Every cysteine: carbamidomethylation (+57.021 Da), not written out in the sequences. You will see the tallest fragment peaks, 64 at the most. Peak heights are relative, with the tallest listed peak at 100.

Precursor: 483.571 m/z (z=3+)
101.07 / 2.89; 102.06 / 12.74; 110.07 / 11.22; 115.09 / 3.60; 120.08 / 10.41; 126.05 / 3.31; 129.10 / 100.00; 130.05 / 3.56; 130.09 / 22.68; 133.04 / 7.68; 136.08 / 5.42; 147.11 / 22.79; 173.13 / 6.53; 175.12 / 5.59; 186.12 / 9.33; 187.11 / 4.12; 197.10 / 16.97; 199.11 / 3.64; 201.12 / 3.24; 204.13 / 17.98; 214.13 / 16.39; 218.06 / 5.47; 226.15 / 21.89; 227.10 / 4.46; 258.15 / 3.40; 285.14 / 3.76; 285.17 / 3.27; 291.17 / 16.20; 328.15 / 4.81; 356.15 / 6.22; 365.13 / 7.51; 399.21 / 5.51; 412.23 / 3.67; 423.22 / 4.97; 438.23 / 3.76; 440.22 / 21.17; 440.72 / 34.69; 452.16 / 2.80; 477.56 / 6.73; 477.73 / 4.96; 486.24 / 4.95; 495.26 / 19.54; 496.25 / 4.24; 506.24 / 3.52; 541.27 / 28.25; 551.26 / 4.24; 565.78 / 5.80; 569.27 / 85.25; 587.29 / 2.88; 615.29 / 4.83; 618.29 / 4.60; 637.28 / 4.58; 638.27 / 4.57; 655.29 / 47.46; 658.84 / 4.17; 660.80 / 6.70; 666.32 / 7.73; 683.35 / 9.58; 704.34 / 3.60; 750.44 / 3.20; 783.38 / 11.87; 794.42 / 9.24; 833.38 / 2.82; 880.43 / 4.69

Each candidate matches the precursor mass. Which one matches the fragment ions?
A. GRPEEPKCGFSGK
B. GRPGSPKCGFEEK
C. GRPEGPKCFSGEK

A, that is, GRPEEPKCGFSGK. For the b and y ions, the match counts are 19 for A, 5 for B and 5 for C.

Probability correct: 99%
Assignments:
102.06 → immonium E
120.08 → immonium F
129.10 → y1-H2O
130.09 → y1-NH3
133.04 → immonium C(cam)
147.11 → y1
186.12 → y2-H2O
187.11 → y2-NH3
197.10 → b2-NH3
199.11 → int PE-CO
204.13 → y2
214.13 → b2
218.06 → int CG
226.15 → int PK
227.10 → int PE
285.14 → b5^2
291.17 → y3
328.15 → y6^2
356.15 → int PEE
365.13 → int CGF
412.23 → a4
438.23 → y4
440.22 → b4
440.72 → y8^2
452.16 → int CGFS
477.56 → precursor-H2O^3
477.73 → b8^2
495.26 → y5
506.24 → b9^2
541.27 → a5
551.26 → b5-H2O
569.27 → b5
618.29 → y11^2
637.28 → y6-H2O
655.29 → y6
666.32 → b6
783.38 → y7
794.42 → b7
880.43 → y8